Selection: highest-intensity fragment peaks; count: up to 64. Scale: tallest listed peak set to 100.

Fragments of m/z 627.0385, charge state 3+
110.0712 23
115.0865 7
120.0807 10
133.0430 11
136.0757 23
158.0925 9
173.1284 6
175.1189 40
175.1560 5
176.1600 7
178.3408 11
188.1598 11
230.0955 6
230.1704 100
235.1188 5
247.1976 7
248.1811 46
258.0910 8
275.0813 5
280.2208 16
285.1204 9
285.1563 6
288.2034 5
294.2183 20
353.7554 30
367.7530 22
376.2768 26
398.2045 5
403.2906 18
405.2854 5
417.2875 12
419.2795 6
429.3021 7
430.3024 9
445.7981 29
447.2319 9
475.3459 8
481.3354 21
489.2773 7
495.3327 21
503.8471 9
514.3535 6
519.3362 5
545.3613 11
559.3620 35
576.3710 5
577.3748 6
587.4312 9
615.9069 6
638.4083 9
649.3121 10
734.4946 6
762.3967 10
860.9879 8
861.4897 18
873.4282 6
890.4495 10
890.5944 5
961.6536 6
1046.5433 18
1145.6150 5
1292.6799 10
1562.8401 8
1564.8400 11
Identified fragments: imm(F) at 120.08, imm(C(cam)) at 133.04, y1-NH3 at 158.09, y1 at 175.12, intact tag at 230.17, internal GVQ at 285.16, y2 at 288.20, b1++ at 294.22, b2++ at 367.75, b3++ at 417.29, b4++ at 445.80, y4 at 489.28, b5++ at 495.33, b6++ at 559.36, b1 at 587.43, b7++ at 615.91, y5 at 649.31, b2 at 734.49, y6 at 762.40, y7-NH3 at 873.43, y7 at 890.45, b4 at 890.59, y9 at 1046.54, y10 at 1145.62, y11 at 1292.68
Potential peptides:
1. [TMT6plex]-K[TMT6plex]FVGVQLC[Carbamidomethyl]NSLR [99%]
Mods: a TMT 6/10/11-plex tag on the N-terminus, a TMT 6/10/11-plex tag on K1 and carbamidomethylation on C8; Chemical formula: C78[13C]8H145N21[15N]2O21S; Calculated mass: 1878.0915 Da; Precursor mass error: +1.1 ppm; Explained intensity: 49%; Backbone bonds with an ion: 10 of 11; Organism: Homo sapiens; Order not fixed by the main ion series: N9-S10

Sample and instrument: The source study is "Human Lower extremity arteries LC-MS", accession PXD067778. Taxonomy: Homo sapiens. Recorded for this sample: material: lower extremity artery. Protease: trypsin. Instrument used: TripleTOF 5600. Fragmentation used: HCD.